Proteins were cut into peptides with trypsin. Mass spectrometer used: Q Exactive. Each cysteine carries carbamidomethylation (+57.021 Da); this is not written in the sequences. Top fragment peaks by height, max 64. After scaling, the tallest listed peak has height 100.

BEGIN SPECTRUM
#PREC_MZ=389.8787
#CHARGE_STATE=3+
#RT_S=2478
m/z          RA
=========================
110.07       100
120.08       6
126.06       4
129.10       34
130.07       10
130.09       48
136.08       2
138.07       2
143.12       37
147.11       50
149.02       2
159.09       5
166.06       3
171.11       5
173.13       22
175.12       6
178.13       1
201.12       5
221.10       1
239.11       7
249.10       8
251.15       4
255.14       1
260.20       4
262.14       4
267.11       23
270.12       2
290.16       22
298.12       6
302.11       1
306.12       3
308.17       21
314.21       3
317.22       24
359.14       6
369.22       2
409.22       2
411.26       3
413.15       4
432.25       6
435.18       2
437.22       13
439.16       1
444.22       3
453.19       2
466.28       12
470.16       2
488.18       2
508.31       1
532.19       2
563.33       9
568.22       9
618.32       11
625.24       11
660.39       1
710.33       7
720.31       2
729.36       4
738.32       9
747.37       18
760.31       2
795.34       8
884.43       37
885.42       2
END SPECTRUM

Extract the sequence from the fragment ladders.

Given a precursor m/z of 389.8787 and a charge of 3+, the neutral mass equals 1166.614 Da.

Stepping through the y ions from the C-terminus, beginning from water plus a proton (19.018):
y1 147.11: +128.09 = K
y2 260.20: +113.09 = L/I
y3 317.22: +57.02 = G
y4 432.25: +115.03 = D
y5 618.32: +186.07 = W
y6 747.37: +129.05 = E
y7 884.43: +137.06 = H
Last y ion to MH+: 283.19 = a gap of unknown composition

What the steps support is [283.19]HEWDGLK; they leave the rest open. L is written for L/I.

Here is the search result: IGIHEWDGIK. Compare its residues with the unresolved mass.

- IGI: calculated 283.190, observed 283.19
Total: 1166.608 Da calculated, 1166.614 Da from the precursor.

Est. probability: 99%
Peak assignments: 110.07: immonium H, 147.11: y1, 130.09: y1-NH3, 884.43: y7, 143.12: a2, 129.10: y1-H2O, 317.22: y3, 267.11: int HE, 308.17: int GIH, 747.37: y6, 437.22: int GIHE, 618.32: y5, 568.22: int HEWD, 249.10: int HE-H2O, 239.11: int HE-CO, 432.25: y4, 359.14: int WDG, 159.09: immonium W, 171.11: b2, 260.20: y2, 251.15: int IH, 729.36: y6-H2O, 488.18: int EWDG, 435.18: int HEW-H2O, 453.19: int HEW, 302.11: int WD